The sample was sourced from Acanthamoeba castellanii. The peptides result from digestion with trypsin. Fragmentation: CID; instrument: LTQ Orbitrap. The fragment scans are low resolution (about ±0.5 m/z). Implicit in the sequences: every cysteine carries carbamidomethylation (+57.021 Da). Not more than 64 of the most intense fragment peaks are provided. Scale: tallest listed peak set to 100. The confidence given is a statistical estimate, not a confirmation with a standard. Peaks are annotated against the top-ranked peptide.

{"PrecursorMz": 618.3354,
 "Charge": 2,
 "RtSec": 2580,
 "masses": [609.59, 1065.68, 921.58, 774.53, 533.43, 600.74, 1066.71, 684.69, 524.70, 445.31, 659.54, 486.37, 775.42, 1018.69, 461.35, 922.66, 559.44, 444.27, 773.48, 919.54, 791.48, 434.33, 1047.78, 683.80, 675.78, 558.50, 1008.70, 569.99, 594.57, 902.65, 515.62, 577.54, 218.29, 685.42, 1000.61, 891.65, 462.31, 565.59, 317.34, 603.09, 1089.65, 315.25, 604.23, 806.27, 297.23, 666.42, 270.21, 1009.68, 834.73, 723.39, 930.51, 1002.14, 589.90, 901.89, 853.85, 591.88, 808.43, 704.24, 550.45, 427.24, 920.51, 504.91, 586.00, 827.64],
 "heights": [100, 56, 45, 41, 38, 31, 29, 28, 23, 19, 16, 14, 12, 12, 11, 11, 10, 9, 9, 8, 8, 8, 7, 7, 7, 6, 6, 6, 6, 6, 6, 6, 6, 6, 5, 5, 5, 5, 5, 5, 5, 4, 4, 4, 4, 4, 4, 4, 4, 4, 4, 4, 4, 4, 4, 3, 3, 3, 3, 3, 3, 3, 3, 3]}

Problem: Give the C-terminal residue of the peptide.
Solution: Lysine [K].

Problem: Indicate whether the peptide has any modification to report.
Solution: No, there is none to report.

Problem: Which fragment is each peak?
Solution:
m/z 218.29: y2 +AK
m/z 317.34: y3 +V
m/z 445.31: y4 +Q
m/z 558.50: y5 +L
m/z 659.54: y6 +T
m/z 774.53: y7 +D
m/z 921.58: y8 +F
m/z 461.35: y8++
m/z 1008.70: y9 +S
m/z 504.91: y9++
m/z 1065.68: y10 +G
m/z 533.43: y10++
m/z 589.90: y11++ +I
m/z 315.25: b4
m/z 462.31: b5 +F
m/z 791.48: b8 +DTL
m/z 919.54: b9 +Q
m/z 1018.69: b10 +V
m/z 1089.65: b11 +A
m/z 297.23: b4-H2O
m/z 444.27: b5-H2O
m/z 559.44: b6-H2O
m/z 773.48: b8-H2O
m/z 1000.61: b10-H2O
m/z 434.33: a5
m/z 609.59: prec-H2O++
m/z 775.42: y7 isotope
m/z 920.51: b9 isotope
m/z 922.66: y8 isotope
m/z 1009.68: y9 isotope
m/z 1066.71: y10 isotope

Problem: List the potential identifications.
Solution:
1) GIGSFDTLQVAK | 99%

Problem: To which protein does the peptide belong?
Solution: Zinc finger protein (ACA1_066080, L8GXW3), residues 69 to 80.

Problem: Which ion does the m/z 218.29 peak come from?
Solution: Ion: y2. m/z: 218.29. Corresponds to the last 2 residues (AK), charge 1+.

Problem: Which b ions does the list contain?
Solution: b4, b5, b8, b9, b10 and b11.

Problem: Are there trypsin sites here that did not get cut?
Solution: None were missed.